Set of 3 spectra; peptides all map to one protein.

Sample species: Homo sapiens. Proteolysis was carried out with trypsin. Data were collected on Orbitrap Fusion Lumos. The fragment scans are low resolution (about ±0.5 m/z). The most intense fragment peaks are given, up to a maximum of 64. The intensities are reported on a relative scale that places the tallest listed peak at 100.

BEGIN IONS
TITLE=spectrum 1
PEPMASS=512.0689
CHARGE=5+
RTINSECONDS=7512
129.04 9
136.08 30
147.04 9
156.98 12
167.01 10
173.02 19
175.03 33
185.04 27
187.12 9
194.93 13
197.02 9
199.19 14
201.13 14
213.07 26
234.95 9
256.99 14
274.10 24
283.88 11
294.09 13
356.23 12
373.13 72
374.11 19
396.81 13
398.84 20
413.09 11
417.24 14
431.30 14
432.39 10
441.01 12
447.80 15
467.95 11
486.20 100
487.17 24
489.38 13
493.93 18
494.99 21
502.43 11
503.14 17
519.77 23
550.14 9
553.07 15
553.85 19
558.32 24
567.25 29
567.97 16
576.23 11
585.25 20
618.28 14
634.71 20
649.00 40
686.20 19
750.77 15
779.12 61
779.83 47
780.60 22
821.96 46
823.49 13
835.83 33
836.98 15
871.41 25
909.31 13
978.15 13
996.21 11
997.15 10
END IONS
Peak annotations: 175.03 y1, 274.10 y2, 373.13 y3, 187.12 y3^2, 486.20 y4, 585.25 y5, 686.20 y6, 294.09 b2, 909.31 b7, 649.00 b10^2, 750.77 b12^2, 779.12 b13^2, 835.83 b14^2, 871.41 b15^2, 156.98 y1-H2O, 413.09 b3-H2O, 129.04 a1, 567.25 y5-H2O or b9^2, 136.08 immonium Y, 374.11 y3 M+1, 487.17 y4 M+1
Top candidate: RHHSDLYSHYFGGLAETVLVVR - very high, 99%

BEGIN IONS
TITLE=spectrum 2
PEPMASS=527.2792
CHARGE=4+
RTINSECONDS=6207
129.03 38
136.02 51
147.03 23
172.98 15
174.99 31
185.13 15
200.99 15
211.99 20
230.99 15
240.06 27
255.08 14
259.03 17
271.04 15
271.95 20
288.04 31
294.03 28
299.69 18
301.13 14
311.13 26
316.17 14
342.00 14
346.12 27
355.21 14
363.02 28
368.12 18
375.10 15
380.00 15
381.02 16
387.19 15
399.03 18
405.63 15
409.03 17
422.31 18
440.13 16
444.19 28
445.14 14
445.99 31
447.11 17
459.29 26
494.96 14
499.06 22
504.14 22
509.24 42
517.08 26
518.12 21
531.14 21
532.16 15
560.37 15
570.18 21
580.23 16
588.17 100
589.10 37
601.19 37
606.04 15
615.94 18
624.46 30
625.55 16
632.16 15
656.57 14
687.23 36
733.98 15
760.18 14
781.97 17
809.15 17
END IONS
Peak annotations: 174.99 y1, 271.95 y2, 444.19 y4, 531.14 y5, 588.17 y6, 687.23 y7, 355.21 b3, 316.17 b5^2, 509.24 b8^2, 580.23 b10^2, 570.18 y6-H2O, 760.18 b6 or b13^2, 589.10 y6 M+1
Top candidate: KLLEM(ox)EEQAAFLVGSATPR - very high, 99%

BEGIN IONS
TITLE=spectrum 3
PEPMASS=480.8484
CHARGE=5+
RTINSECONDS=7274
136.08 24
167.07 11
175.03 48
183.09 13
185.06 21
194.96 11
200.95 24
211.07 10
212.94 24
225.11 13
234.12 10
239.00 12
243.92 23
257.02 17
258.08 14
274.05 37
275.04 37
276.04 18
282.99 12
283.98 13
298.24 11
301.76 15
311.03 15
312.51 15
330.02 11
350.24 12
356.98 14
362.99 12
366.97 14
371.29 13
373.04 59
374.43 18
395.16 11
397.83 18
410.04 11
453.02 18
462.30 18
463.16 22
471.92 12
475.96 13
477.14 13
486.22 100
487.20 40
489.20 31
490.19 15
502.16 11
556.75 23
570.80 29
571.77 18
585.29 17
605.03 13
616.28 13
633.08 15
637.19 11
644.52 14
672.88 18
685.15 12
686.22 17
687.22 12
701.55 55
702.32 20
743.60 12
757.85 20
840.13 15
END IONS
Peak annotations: 175.03 y1, 274.05 y2, 373.04 y3, 486.22 y4, 585.29 y5, 686.22 y6, 275.04 b2, 239.00 b4^2, 489.20 b8^2, 570.80 b9^2, 672.88 b11^2, 701.55 b12^2, 757.85 b13^2, 257.02 b2-H2O or y2-NH3, 136.08 immonium Y, 487.20 y4 M+1
Top candidate: HHSDLYSHYFGGLAETVLVVR - very high, 99%

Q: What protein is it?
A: Amine oxidase [copper-containing] 3 (AOC3, Q16853).

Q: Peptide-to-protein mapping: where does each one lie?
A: RHHSDLYSHYFGGLAETVLVVR (442-463), HHSDLYSHYFGGLAETVLVVR (443-463), KLLEMEEQAAFLVGSATPR (567-585).

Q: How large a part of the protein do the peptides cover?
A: 5% of the sequence (41 out of 763 residues).